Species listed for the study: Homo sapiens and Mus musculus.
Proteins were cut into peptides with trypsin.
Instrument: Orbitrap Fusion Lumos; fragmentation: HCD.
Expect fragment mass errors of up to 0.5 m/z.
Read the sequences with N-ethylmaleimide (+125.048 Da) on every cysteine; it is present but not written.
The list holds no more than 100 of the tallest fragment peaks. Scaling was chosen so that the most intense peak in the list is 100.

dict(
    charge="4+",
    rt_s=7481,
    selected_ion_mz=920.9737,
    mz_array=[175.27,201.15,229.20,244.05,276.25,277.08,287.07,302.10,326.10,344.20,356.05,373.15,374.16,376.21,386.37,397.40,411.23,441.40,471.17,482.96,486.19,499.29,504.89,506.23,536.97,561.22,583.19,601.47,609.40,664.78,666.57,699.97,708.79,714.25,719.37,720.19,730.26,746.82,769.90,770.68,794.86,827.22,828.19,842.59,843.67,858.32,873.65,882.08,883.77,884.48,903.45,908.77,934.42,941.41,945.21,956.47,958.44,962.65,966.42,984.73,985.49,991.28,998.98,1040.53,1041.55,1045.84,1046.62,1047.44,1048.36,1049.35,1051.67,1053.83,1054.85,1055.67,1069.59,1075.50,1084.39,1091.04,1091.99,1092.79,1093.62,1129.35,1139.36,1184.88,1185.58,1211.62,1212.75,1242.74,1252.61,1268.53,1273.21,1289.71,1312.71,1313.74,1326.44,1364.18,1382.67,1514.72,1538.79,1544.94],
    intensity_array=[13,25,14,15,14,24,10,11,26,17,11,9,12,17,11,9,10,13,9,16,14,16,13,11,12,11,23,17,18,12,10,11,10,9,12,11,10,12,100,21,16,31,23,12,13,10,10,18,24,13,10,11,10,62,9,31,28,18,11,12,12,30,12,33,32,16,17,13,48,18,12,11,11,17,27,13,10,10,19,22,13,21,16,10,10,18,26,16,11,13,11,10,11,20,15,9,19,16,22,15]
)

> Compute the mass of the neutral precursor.
Subtract 1.00728 from the m/z and multiply the result by 4: 3679.866 Da.

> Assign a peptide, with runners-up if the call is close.
DKEIDLELLQDLM[+15.9949]EVDIDPLDIDLEKDPLAAK (confidence 99%)

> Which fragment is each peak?
y5 = 499.29 | y9 = 984.73 | y11 = 1212.75 | y14^2+ = 769.90 | y15^2+ = 827.22 | y16^2+ = 883.77 | y17^2+ = 941.41 | y22^2+ = 1242.74 | b2 = 244.05 | b3 = 373.15 | b4 = 486.19 | b5 = 601.47 | b6 = 714.25 | b8 = 956.47 | b9 = 1069.59 | b11 = 1312.71 | b16^2+ = 958.44 | y2-NH3 = 201.15 | b9-H2O = 1051.67